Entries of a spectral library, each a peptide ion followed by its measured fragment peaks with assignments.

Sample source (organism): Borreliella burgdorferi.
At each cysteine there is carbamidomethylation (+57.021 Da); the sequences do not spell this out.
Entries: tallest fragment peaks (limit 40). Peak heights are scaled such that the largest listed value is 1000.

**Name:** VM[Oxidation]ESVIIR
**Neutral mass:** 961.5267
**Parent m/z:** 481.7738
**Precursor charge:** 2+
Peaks
[86.097, 169] imm L/I,
[136.076, 579],
[139.098, 115],
[159.113, 163],
[175.119, 327] y1,
[187.108, 130],
[187.144, 590],
[199.108, 108],
[227.103, 161],
[246.638, 271],
[260.636, 310],
[270.109, 99],
[271.177, 129] y2-NH3,
[277.141, 95],
[288.204, 118] y2,
[294.168, 492],
[328.170, 167],
[342.168, 221],
[342.669, 268],
[374.207, 292],
[377.686, 147],
[378.188, 198],
[401.288, 298] y3,
[454.231, 99],
[500.357, 231] y4,
[520.264, 512],
[587.389, 1000] y5,
[650.353, 128],
[683.328, 232],
[684.331, 280],
[686.458, 330],
[687.460, 376],
[726.370, 200],
[727.373, 249],
[747.405, 334],
[754.365, 323],
[755.367, 466],
[757.495, 187],
[758.498, 261],
[921.561, 188]
END
P(correct): 90%

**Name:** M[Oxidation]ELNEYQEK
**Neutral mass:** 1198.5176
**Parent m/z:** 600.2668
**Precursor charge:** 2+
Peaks
[86.097, 223] imm L/I,
[101.071, 126] imm Q,
[129.102, 396] y1-H2O,
[130.086, 141] y1-NH3,
[136.076, 223] imm Y,
[147.113, 325] y1,
[185.092, 245],
[213.087, 152] b2-CH4SO,
[227.176, 254],
[228.135, 110] int(LN),
[244.093, 195] int(NE),
[249.091, 539] a2,
[258.145, 231] y2-H2O,
[259.075, 256] b2-H2O,
[261.156, 327],
[276.156, 259] y2,
[277.086, 519] b2,
[292.130, 114] int(YQ),
[298.177, 120],
[326.172, 169] b3-CH4SO,
[341.219, 116],
[357.178, 108] int(ELN),
[374.241, 314],
[386.204, 195] y3-H2O,
[387.188, 318] y3-NH3,
[390.170, 272] b3,
[404.215, 218] y3,
[407.157, 127] int(NEY),
[531.742, 170],
[567.279, 491] y4,
[568.270, 277] parent-CH4SO++,
[696.321, 330] y5,
[793.338, 192] y6-NH3,
[810.365, 1000] y6,
[821.332, 97],
[826.444, 122],
[923.449, 865] y7,
[1034.480, 123] y8-H2O,
[1052.492, 166] y8,
[1062.475, 361]
END
P(correct): 99%